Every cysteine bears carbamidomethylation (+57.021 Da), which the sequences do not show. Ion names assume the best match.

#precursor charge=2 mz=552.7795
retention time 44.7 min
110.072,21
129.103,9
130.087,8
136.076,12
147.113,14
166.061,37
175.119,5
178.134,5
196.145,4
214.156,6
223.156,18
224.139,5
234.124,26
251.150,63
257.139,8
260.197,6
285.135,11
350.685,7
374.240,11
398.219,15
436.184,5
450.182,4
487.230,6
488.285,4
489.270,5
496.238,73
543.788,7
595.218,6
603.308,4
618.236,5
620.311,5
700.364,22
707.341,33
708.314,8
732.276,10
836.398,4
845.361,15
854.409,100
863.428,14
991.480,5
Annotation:
* 110.072 = imm. H
* 129.103 = y1-H2O+
* 130.087 = y1-NH3+
* 147.113 = y1+
* 223.156 = a2+
* 234.124 = b4-H2O++
* 251.150 = b2+
* 257.139 = int(HF-CO)
* 260.197 = y2+
* 285.135 = int(HF)
* 374.240 = y3+
* 398.219 = b3+
* 487.230 = y8-H2O++
* 489.270 = y4+
* 496.238 = y8++
* 620.311 = y5+
* 707.341 = y6+
* 836.398 = y7-H2O+
* 845.361 = b7+
* 854.409 = y7+
Match: IHFSMDNIK (99%)
Modified residues: none
Mass error: +1.0 ppm
Share of listed intensity explained: 72%
Specificity: one end was not made by the enzyme
Order taken from the database: none

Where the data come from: The biological source of the sample is Moorella thermoacetica ATCC 39073. The proteins had been digested by trypsin. Instrument: Orbitrap Fusion Lumos; fragmentation: HCD.